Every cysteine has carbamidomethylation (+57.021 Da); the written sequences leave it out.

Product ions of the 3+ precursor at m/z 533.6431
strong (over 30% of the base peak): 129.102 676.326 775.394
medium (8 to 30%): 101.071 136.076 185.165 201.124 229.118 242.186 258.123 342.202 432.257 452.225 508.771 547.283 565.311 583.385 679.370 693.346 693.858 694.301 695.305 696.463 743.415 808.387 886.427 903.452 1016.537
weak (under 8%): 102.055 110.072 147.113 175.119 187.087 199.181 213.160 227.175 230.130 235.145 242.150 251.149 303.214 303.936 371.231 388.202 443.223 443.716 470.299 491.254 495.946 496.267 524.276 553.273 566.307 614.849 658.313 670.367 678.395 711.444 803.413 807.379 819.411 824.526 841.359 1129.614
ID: LKEVLLQVEDERK, 0.99
Molecular formula: C70H123N19O23
Precursor error: +2.2 ppm
Share of listed intensity explained: 73%
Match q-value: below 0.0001
Taxon: Mus musculus
Observed mass: 1597.907 Da
Residues whose order the peaks leave open: none
Peak annotations:
129.102: y1-H2O
775.394: y6
676.326: y5
679.370: y11 2+
565.311: y9 2+
903.452: y7
432.257: y3
101.071: imm(Q)
583.385: b5
342.202: EVL internal
547.283: y4
185.165: VL-CO internal
743.415: y12 2+
229.118: EV internal
242.186: b2
201.124: EV-CO internal
1016.537: y8
696.463: b6
452.225: y7 2+
508.771: y8 2+
886.427: y7-NH3
670.367: y11-H2O 2+
824.526: b7
443.716: y7-NH3 2+
495.946: y12 3+
614.849: y10 2+
371.231: b3
470.299: b4
242.150: LQ internal
213.160: VL internal
102.055: imm(E)
147.113: y1
658.313: y5-H2O
443.223: y7-H2O 2+
388.202: y6 2+
199.181: LL-CO internal
1129.614: y9
303.214: y2
227.175: LL internal

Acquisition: The biological material was derived from Mus musculus. Sample details: genotype: wild type; health: healthy. The peptides result from digestion with trypsin. Instrument = Q Exactive HF-X; fragmentation = HCD.